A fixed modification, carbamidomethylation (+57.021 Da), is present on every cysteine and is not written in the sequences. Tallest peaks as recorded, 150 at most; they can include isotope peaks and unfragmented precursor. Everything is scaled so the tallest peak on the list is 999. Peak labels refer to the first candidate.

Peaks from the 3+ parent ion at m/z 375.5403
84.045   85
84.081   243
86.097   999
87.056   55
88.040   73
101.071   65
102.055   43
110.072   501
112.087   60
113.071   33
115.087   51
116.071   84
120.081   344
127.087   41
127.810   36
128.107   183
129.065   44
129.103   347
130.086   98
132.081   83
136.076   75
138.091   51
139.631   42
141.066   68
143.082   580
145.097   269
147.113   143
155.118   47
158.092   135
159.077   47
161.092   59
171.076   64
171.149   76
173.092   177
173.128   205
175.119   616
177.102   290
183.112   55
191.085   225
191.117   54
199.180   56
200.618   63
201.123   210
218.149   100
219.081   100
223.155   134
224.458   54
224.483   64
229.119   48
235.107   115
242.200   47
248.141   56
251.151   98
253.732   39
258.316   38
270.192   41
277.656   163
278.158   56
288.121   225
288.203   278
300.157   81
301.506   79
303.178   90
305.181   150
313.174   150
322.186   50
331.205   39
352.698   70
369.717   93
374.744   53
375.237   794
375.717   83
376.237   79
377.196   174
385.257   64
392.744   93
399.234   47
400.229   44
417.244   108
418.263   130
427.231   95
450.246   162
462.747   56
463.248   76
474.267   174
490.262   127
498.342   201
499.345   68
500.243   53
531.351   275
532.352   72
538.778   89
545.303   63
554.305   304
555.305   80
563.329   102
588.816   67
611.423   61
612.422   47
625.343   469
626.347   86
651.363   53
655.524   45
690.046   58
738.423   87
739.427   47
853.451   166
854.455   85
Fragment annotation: y1 +R = 175.12 | y2 +L = 288.20 | y3 +E = 417.24 | y4 +H = 554.31 | y4++ = 277.66 | y5 +A = 625.34 | y5++ = 313.17 | y6 +I = 738.42 | y6++ = 369.72 | y7 +D = 853.45 | y7++ = 427.23 | y8++ +A = 462.75 | b2 +VT = 201.12 | y1-NH3 = 158.09 | y2-H2O = 270.19 | y3-H2O = 399.23 | b2-H2O = 183.11 | a2 = 173.13 | internal-TAD = 288.12 | internal-ADI = 300.16 | internal-IAH = 322.19 | immonium E-H2O = 84.05 | immonium L/I = 86.10 | immonium D = 88.04 | immonium E = 102.06 | immonium H = 110.07 | immonium R-NH3 = 112.09 | y4++ isotope = 278.16 | y4 isotope = 555.31 | y5 isotope = 626.35 | y6 isotope = 739.43 | y7 isotope = 854.46
Proposed peptides:
1) VTADIAHELR - 99%
Modifications: none
Elemental formula: C48H81N15O16
Calculated mass: 1123.5986 Da
Precursor mass error: +0.4 ppm
Cleavages seen: 8 of 9
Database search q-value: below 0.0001
Protein: histidine kinase (OGH68_20600, A0ABY6I9U9)
Protein's organism: Streptomyces peucetius
Observed mass: 1123.599 Da

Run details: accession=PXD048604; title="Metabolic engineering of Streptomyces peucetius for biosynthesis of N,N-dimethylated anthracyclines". The sample comes from Streptomyces peucetius subsp. caesius. For digestion, trypsin was used. The fragmentation method was HCD, and the measurements were made on Q Exactive HF.